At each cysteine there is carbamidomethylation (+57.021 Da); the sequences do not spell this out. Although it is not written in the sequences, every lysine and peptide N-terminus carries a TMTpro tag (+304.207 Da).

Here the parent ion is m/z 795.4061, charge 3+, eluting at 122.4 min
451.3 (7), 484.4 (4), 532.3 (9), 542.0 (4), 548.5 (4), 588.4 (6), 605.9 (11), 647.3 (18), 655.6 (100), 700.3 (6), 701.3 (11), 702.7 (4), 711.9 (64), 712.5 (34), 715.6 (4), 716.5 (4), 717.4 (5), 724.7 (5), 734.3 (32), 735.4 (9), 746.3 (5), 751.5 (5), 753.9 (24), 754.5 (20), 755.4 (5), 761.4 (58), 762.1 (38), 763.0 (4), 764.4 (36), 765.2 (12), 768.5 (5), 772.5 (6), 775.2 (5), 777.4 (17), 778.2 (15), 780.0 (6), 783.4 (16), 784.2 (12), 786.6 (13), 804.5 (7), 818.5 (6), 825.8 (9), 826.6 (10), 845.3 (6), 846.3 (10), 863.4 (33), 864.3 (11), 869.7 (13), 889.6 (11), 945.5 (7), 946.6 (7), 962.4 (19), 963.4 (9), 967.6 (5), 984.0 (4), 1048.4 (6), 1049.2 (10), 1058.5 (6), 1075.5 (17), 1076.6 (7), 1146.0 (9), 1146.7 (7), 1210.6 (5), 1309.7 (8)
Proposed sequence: VALSEYDQVLVESDNENR (very strong, 99%)
Calculated monoisotopic mass: 2383.1828 Da; Intensity explained: 58%; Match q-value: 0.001; Observed mass: 2383.196 Da; Cleavage: one end was not made by the enzyme; Order not fixed by the main ion series: V1-L3, S4-E5, D7-Q8, N17-R18
Peak labels:
532.3 y4
647.3 y5
734.3 y6
863.4 y7
962.4 y8
1075.5 y9
588.4 b3
804.5 b5
967.6 b6
1210.6 b8
605.9 b8++
1309.7 b9
655.6 b9++
711.9 b10++
761.4 b11++
825.8 b12++
869.7 b13++
984.0 b15++
1048.4 b16++
717.4 y6-NH3
845.3 y7-H2O
945.5 y8-NH3
1058.5 y9-NH3
700.3 y12-H2O++
786.6 b5-H2O
846.3 y7-NH3 or y14-H2O++
735.4 y6 13C
864.3 y7 13C
963.4 y8 13C
1076.6 y9 13C

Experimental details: The analysed material came from Homo sapiens. Conditions of this sample: strain: HEK293A; material: cells; extract: streptavidin pulldown of biotinylated proteins; multiplexed conditions: Galphaq(Q209L)-TurboID, Galphaq(wild type)-TurboID, TurboID-CaaX control. Digest: trypsin. Precursors were fragmented using CID; instrument: Orbitrap Fusion. Fragment tolerance: 0.5 m/z.